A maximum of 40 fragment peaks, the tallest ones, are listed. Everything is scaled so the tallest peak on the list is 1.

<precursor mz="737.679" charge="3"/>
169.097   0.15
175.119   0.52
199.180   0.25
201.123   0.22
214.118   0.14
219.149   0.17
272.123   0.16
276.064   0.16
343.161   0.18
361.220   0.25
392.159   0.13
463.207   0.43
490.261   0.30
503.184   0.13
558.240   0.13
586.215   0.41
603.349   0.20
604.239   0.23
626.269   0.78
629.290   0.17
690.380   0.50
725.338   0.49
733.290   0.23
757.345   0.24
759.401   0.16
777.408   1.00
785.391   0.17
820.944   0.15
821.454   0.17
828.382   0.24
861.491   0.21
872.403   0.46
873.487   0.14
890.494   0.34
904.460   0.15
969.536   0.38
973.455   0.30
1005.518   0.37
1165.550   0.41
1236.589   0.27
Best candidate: AAAEASGAAGAFAC(+57.02)DLSSLESVR - 90%
Modifications: carbamidomethylation on C14
Calculated monoisotopic mass: 2210.0274 Da
Bonds covered: 15 of 22
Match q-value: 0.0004
Protein's organism: Ectocarpus siliculosus
Order not fixed by the main ion series: A5-A8, A9-G10, S21-V22
Fragment matches:
169.097   0.15 unassigned
175.119   0.52 y1
199.180   0.25 unassigned
201.123   0.22 int(LS)
214.118   0.14 b3
219.149   0.17 unassigned
272.123   0.16 int(AAE)
276.064   0.16 int(C(+57.02)D)
343.161   0.18 b4
361.220   0.25 y3
392.159   0.13 unassigned
463.207   0.43 unassigned
490.261   0.30 y4
503.184   0.13 unassigned
558.240   0.13 unassigned
586.215   0.41 unassigned
603.349   0.20 y5
604.239   0.23 unassigned
626.269   0.78 unassigned
629.290   0.17 b8
690.380   0.50 y6
725.338   0.49 unassigned
733.290   0.23 unassigned
757.345   0.24 b10
759.401   0.16 y7-H2O
777.408   1.00 y7
785.391   0.17 unassigned
820.944   0.15 unassigned
821.454   0.17 unassigned
828.382   0.24 b11
861.491   0.21 unassigned
872.403   0.46 unassigned
873.487   0.14 unassigned
890.494   0.34 y8
904.460   0.15 unassigned
969.536   0.38 unassigned
973.455   0.30 unassigned
1005.518   0.37 y9
1165.550   0.41 y10
1236.589   0.27 y11

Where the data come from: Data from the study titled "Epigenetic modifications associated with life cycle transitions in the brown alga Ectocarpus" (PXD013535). The sample is from Ectocarpus siliculosus. The sample: strain: Ec32; material: histones from isolated nuclei; extract: acid-extracted histones, SDS-PAGE gel band, protease digest. Enzyme used for proteolysis: trypsin. Mass spectrometer: Q Exactive HF-X. Fragmentation method: HCD.